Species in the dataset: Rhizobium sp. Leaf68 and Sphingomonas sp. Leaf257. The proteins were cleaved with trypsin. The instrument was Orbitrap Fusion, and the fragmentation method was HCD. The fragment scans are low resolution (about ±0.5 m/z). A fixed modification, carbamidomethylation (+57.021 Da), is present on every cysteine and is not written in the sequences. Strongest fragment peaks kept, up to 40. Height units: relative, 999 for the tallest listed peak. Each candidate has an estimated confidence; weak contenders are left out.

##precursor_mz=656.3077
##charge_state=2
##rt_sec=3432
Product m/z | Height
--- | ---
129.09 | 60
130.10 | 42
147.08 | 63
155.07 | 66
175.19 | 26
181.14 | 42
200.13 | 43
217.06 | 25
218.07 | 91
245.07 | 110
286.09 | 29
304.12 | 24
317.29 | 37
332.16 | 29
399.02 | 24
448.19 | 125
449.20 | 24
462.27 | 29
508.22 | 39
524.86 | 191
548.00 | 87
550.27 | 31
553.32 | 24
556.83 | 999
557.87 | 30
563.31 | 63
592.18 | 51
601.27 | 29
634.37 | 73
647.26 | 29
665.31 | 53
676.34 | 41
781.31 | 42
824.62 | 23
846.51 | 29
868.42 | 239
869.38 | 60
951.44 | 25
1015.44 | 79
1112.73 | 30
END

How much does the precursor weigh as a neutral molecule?
1310.601 Da, calculated as (m/z − 1.00728) × 2.

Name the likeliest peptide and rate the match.
AGAPM(+15.99)SFADMVAK
P(correct): 99%

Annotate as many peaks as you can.
556.83	y10 2+
868.42	y8
448.19	y4
218.07	y2
548.00	y10-H2O 2+
1015.44	y9
634.37	y6
563.31	y5
147.08	y1
869.38	y8 isotope
781.31	y7
508.22	y9 2+
317.29	y3
449.20	y4 isotope